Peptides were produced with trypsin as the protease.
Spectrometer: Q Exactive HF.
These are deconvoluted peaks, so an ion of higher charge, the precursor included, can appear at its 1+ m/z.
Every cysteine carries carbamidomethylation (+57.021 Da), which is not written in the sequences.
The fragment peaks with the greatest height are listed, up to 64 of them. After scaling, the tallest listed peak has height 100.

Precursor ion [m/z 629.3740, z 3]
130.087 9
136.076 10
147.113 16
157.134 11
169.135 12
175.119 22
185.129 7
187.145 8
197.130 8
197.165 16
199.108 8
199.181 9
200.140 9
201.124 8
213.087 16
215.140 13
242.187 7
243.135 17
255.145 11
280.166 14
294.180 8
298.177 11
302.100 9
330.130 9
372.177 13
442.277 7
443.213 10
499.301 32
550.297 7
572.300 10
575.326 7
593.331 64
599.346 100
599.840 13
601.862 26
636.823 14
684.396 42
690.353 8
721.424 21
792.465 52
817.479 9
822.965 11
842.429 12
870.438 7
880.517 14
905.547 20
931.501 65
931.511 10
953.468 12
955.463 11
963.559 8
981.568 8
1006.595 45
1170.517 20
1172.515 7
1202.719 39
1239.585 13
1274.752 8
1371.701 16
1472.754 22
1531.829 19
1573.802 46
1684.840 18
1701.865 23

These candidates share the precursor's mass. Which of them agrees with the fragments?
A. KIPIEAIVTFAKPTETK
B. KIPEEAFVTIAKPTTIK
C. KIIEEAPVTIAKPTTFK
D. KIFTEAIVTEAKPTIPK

Option C: KIIEEAPVTIAKPTTFK. Matching b and y ions: 3 for A, 3 for B, 15 for C and 3 for D.

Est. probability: 99%
Explained peaks:
ion	m/z
y1	147.11
y2	294.18
y5	593.33
y6	721.42
y7	792.47
y8	905.55
y9	1006.60
y11	1202.72
y11^2	601.86
y14	1531.83
y15^2	822.97
b2	242.19
b6	684.40
b8	880.52
b9	981.57
y1-NH3	130.09
y5-H2O	575.33
b3-H2O^2	169.14
b5-H2O^2	298.18
b9-H2O	963.56
internal-EEA	330.13
internal-IEE	372.18
internal-IEEA	443.21